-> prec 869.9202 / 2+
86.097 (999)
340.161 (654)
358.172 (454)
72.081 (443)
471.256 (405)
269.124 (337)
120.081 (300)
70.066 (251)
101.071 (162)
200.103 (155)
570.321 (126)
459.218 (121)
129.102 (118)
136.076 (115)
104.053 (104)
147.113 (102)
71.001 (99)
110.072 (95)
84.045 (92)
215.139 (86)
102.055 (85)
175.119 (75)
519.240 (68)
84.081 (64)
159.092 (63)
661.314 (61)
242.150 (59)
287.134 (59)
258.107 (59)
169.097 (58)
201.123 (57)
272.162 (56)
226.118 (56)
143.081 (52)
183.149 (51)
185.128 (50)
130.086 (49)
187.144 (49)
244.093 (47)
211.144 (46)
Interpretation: [Carbamyl]-GVSAIVYMVDAADQEK (0.90)
PTMs: carbamylation on the N-terminus; Calculated monoisotopic mass: 1737.8244 Da; Precursor mass error: +0.9 ppm; Backbone bonds with an ion: 8 of 15; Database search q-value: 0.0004; Protein match: ADP-ribosylation factor-like protein 8A (ARL8A, Q96BM9); Taxon: Homo sapiens; Neutral mass: 1737.826 Da
Marked peaks: imm(L/I) = 86.097, b4-H2O = 340.161, b4 = 358.172, imm(V) = 72.081, b5 = 471.256, b3-H2O = 269.124, imm(Q) = 101.071, b2 = 200.103, b6 = 570.321, y1-H2O = 129.102, imm(Y) = 136.076, imm(M) = 104.053, y1 = 147.113, imm(E-H2O) = 84.045, imm(E) = 102.055, y4 = 519.240, imm(K-NH3) = 84.081, y6 = 661.314, b3 = 287.134, QE internal = 258.107, SAI internal = 272.162, AA internal = 143.081, AI internal = 185.128, y1-NH3 = 130.086, DQ internal = 244.093

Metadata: In terms of species, the sample is from Homo sapiens. Sample details: strain: SH-SY5Y; material: cell lysate tryptic digest (pooled, untreated cells); treatment: none (unconverted control digest); dose: none. The protease used was trypsin. Acquired on Q Exactive.